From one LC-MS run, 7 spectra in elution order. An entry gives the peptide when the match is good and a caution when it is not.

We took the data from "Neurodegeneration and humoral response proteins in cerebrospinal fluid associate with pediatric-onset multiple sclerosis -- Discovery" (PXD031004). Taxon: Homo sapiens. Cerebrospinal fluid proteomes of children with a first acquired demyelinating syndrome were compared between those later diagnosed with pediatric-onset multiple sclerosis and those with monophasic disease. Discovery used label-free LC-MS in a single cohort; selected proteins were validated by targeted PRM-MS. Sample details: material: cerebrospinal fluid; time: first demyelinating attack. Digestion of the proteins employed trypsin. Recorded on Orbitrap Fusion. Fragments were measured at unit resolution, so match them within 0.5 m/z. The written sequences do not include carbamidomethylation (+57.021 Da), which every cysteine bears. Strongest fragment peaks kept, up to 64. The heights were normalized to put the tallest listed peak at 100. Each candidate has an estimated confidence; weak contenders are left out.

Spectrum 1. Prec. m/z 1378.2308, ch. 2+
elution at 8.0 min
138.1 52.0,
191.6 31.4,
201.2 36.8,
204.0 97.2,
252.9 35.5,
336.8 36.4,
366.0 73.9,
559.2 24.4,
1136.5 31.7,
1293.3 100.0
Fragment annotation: 366.0 is b3 | 201.2 is b2-H2O
Leading candidate: AM[+15.9949]FLADTHLLGEFLGHWLDKLRR
Match confidence: 60%

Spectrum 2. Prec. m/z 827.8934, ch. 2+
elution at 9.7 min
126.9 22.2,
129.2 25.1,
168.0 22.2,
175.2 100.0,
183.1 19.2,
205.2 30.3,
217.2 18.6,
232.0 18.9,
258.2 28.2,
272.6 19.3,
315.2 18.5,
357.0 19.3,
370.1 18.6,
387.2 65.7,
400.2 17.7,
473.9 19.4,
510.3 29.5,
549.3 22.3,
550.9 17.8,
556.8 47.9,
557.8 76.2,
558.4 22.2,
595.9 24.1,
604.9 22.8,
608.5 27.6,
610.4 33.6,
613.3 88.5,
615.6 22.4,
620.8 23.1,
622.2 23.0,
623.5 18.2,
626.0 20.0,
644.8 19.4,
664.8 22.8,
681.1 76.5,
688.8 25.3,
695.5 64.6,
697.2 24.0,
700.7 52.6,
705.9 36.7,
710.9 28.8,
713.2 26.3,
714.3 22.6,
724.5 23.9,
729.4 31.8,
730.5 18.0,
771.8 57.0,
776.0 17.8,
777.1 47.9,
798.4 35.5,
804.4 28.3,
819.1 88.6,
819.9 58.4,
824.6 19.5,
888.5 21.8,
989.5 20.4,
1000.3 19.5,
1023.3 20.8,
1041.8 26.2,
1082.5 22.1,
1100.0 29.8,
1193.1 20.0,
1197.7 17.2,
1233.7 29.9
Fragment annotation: 175.2 is y1 | 387.2 is y3 | 729.4 is y7 | 613.3 is y12(2+) | 771.8 is y15(2+) | 315.2 is b3 | 798.4 is b8 | 819.1 is precursor-H2O(2+) | 730.5 is y7+i
Leading candidate: LNSDGSHSKGDGIPDR
Match confidence: 99%
Formula: C66H107N23O27; Mass error: +0.9 ppm; Bond coverage: 7 of 15; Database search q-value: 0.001; Source protein: Immunoglobulin lambda variable 4-69 (IGLV4-69, A0A075B6H9); Protein's organism: Homo sapiens; Residues whose order the peaks leave open: N2-S3, G5-S8, G10-I13, P14-D15

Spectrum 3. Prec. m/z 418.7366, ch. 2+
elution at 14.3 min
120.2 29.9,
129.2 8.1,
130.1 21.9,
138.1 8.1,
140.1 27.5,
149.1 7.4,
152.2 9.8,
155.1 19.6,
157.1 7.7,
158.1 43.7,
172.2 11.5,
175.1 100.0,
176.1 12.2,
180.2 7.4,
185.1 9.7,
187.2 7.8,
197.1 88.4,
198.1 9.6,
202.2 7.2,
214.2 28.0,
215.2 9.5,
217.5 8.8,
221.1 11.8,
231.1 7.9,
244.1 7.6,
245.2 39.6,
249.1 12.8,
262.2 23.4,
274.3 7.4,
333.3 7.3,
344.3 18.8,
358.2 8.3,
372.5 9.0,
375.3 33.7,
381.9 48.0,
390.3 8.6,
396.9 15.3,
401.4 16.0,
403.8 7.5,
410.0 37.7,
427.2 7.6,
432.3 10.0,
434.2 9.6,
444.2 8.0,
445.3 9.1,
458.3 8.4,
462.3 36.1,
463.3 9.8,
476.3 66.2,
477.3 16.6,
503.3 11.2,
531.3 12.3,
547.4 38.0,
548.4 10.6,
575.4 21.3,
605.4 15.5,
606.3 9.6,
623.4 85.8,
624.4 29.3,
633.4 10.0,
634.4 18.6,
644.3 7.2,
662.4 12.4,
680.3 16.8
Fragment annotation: none
Leading candidate: no confident match

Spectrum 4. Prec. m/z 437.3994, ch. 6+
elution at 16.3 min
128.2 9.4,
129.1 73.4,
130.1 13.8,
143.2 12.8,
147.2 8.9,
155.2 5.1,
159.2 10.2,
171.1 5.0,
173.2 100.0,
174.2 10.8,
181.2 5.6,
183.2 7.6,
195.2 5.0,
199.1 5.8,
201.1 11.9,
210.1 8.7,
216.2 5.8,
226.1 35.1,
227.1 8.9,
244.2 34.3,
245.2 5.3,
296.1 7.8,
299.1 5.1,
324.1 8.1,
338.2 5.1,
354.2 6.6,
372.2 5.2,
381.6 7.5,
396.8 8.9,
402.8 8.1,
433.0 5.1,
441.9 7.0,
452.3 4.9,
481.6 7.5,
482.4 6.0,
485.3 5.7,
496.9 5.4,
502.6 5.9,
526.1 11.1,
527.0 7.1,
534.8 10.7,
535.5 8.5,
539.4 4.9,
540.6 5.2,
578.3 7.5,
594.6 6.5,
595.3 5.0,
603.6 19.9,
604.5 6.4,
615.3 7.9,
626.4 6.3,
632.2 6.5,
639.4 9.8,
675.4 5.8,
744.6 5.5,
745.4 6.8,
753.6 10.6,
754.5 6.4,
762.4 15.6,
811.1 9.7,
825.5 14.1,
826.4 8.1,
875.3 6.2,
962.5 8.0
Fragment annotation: 147.2 is y1 | 244.2 is y2 | 534.8 is y8(2+) | 603.6 is y9(2+) | 811.1 is y13(2+) | 875.3 is y14(2+) | 201.1 is b2 | 825.5 is b21(3+) | 129.1 is y1-H2O | 226.1 is y2-H2O | 183.2 is b2-H2O | 173.2 is a2 | 753.6 is y6 or y12(2+) | 159.2 is imm. W
Leading candidate: SLNEEAVKKDNSVHWERPQKPK
Match confidence: 99%
Formula: C114H183N35O36; Mass error: -1.4 ppm; Bond coverage: 7 of 21; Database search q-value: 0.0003; Source protein: Alpha-2-macroglobulin (A2M, P01023); Protein's organism: Homo sapiens; Residues whose order the peaks leave open: S1-L2, N3-K8, D10-V13, W15-K20

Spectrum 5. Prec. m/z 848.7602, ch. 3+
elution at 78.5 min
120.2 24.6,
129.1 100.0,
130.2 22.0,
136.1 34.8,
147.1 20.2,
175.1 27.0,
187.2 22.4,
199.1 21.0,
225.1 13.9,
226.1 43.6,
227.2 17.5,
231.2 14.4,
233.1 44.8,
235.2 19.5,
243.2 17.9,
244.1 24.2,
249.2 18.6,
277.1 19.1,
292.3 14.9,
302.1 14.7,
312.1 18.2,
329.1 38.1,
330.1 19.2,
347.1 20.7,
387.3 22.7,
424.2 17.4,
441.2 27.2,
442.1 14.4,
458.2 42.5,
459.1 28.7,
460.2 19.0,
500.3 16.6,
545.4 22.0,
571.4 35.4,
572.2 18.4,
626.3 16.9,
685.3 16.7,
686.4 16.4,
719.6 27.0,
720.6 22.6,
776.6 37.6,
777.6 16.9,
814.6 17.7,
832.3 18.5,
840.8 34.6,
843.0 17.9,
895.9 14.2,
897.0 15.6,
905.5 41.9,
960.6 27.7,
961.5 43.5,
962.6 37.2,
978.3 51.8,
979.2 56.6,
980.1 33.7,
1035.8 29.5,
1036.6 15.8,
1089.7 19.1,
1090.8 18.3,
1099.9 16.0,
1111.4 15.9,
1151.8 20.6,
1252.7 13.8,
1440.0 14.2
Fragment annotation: 147.1 is y1 | 776.6 is y14(2+) | 961.5 is y17(2+) | 1151.8 is y21(2+) | 243.2 is b2 | 312.1 is b6(2+) | 129.1 is y1-H2O | 225.1 is b2-H2O | 843.0 is precursor-H2O(3+)
Leading candidate: ELGEHGKEILLSNSDPHDIPESK
Match confidence: 65%

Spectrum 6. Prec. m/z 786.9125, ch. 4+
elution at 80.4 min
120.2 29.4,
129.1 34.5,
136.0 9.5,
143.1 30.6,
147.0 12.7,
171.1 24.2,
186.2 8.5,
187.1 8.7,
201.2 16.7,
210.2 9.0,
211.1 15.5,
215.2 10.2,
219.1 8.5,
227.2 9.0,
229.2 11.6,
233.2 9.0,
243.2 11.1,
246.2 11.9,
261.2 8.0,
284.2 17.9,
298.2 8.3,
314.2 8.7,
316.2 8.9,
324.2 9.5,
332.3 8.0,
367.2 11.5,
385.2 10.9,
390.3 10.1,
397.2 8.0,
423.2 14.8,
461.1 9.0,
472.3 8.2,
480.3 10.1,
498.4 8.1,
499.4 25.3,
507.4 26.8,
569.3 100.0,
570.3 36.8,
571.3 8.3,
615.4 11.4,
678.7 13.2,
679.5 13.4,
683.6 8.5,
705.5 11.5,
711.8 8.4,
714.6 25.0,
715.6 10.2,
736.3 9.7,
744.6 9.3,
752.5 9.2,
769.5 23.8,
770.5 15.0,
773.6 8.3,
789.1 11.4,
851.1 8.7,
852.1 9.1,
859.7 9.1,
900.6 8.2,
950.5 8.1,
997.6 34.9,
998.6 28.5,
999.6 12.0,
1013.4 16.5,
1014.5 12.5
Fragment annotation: 147.0 is y1 | 246.2 is y2 | 472.3 is y4 | 569.3 is y5 | 769.5 is y7 | 900.6 is y8 | 997.6 is y9 | 499.4 is y9(2+) | 859.7 is y15(2+) | 171.1 is b2 | 284.2 is b3 | 385.2 is b4 | 498.4 is b5 | 714.6 is b15(2+) | 129.1 is y1-H2O | 229.2 is y2-NH3 | 367.2 is b4-H2O | 705.5 is b15-H2O(2+) | 143.1 is a2 | 570.3 is y5+i | 770.5 is y7+i
Leading candidate: AVLTIDEKGTEAAGAM[+15.9949]FLEAIPMSIPPEVK
Match confidence: 75%
Could also be: AVLTIDEKGTEAAGAMFLEAIPM[+15.9949]SIPPEVK (confidence 10%)
Positional isomers that this scan does not fully resolve.
Source protein: Alpha-1-antitrypsin (SERPINA1, P01009); Protein's organism: Homo sapiens

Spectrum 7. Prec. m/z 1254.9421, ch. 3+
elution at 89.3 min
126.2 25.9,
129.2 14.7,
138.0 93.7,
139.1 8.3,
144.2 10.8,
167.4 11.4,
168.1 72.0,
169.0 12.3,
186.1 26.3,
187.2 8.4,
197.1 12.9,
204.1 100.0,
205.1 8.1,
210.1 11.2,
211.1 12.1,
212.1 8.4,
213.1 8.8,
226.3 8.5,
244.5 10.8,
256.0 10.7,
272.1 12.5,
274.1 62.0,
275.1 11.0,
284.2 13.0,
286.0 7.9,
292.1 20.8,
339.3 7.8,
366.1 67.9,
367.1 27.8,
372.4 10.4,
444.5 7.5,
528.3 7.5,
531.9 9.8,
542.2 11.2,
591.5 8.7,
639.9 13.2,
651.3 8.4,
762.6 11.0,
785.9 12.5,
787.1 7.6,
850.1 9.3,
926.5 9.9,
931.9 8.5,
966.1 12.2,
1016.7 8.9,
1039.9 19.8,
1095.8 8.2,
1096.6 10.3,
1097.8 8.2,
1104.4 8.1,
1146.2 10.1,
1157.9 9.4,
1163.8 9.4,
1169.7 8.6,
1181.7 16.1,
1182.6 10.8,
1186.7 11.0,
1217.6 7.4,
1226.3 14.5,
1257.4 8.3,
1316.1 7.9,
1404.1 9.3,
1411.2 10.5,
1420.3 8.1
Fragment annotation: 167.4 is y3(2+) | 1181.7 is y10 | 591.5 is y10(2+) | 211.1 is b3(2+) | 762.6 is b6 | 531.9 is b8(2+) | 639.9 is b10(2+) | 850.1 is b14(2+) | 1039.9 is b17(2+) | 1226.3 is b20(2+) | 966.1 is b16-H2O(2+) | 931.9 is b15(2+) or b23(3+) | 1169.7 is b19(2+) or y20(2+) | 1182.6 is y10+i
Leading candidate: TRYDILYHTDFESGYSEIFLMPLWTSYTVSK
Match confidence: 90%
Formula: C176H252N38O52S; Mass error: +2.2 ppm; Bond coverage: 9 of 30; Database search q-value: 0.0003; Source protein: Autotaxin (ENPP2, Q13822); Protein's organism: Homo sapiens; Residues whose order the peaks leave open: T1-Y3, D4-L6, Y7-H8, T9-D10, F11-G14, Y15-E17, I18-L20, P22-T28, V29-K31